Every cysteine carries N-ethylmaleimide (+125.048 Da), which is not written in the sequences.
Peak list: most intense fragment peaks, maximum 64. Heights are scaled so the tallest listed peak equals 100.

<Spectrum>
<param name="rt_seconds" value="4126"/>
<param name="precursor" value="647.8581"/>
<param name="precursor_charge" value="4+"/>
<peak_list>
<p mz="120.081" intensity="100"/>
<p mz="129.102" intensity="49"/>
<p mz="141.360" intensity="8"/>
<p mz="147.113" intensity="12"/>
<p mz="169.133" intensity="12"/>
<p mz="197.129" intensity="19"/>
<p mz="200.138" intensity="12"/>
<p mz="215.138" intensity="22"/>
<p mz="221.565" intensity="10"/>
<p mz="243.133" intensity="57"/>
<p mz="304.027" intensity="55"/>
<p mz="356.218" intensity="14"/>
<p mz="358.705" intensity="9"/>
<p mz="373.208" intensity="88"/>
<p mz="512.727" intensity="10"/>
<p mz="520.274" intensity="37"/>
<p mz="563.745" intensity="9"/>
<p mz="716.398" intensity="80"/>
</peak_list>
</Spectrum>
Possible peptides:
  IELAKPGKEDMLSLFSLPVFPEK 0.90
Elemental formula: C121H194N26O34S; Backbone bonds with an ion: 6 of 22; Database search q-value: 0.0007
Matched peaks: 147.113 (y(1) +K); 373.208 (y(3) +PE); 520.274 (y(4) +F); 716.398 (y(6) +PV); 358.705 (y(6)^2+); 243.133 (b(2) +IE); 356.218 (b(3) +L); 129.102 (y(1)-H2O); 215.138 (a(2)); 169.133 (int. PV-CO); 197.129 (int. PV); 200.138 (int. AK); 120.081 (Imm-F)

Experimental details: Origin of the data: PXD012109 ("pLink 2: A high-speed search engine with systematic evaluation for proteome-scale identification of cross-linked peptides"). Sample organism: Escherichia coli. Recorded for this sample: material: periplasmic proteins; medium: M9 medium; mixed: unlabeled and 15N-labeled cells; fraction: 7. For digestion, trypsin was used. MS2 spectra: HCD, acquired on Q Exactive.